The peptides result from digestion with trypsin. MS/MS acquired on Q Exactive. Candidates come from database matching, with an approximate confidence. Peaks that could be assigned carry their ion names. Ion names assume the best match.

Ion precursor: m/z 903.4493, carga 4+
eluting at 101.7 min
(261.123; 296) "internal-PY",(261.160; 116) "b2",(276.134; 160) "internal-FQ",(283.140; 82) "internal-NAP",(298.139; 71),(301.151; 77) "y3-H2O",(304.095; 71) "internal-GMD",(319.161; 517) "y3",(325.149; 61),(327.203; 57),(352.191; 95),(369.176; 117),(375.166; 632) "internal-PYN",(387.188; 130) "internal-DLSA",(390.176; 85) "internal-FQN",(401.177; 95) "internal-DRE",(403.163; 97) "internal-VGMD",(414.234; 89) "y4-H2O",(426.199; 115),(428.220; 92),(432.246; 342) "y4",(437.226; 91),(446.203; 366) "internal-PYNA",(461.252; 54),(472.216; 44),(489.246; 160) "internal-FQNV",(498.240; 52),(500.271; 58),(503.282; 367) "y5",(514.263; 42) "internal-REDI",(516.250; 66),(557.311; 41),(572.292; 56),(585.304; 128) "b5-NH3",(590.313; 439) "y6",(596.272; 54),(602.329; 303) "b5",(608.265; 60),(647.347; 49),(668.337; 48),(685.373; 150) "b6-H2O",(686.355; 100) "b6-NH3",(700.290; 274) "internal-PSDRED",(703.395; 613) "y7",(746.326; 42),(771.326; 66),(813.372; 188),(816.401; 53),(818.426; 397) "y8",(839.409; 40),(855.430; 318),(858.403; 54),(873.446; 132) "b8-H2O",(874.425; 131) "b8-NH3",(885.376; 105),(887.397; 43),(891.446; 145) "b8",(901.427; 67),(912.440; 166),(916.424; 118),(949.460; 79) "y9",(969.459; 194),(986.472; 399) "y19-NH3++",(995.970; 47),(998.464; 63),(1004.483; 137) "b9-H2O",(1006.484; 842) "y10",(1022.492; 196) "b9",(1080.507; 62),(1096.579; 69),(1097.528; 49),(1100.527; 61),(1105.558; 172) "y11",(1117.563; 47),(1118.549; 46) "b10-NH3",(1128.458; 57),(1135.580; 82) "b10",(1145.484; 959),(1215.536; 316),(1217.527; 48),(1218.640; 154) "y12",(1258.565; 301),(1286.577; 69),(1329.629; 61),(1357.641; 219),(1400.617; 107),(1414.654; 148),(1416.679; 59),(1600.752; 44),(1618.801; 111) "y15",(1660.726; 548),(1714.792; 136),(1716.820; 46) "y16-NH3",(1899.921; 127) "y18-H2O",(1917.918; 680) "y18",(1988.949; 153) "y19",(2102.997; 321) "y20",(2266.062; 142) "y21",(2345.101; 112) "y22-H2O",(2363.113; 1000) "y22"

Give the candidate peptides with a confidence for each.
IFQNVTSTMLLPYNAPSDREDIVGMDLSALDGK
How sure: 0.99

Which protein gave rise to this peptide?
Type 2 lantibiotic biosynthesis LanM family protein (lanM, A0A0B6B0E3), residues 397 to 429.

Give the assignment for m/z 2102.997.
At m/z 2102.997 the ion is y20, which denotes the last 20 residues (NAPSDREDIVGMDLSALDGK), charge 1+.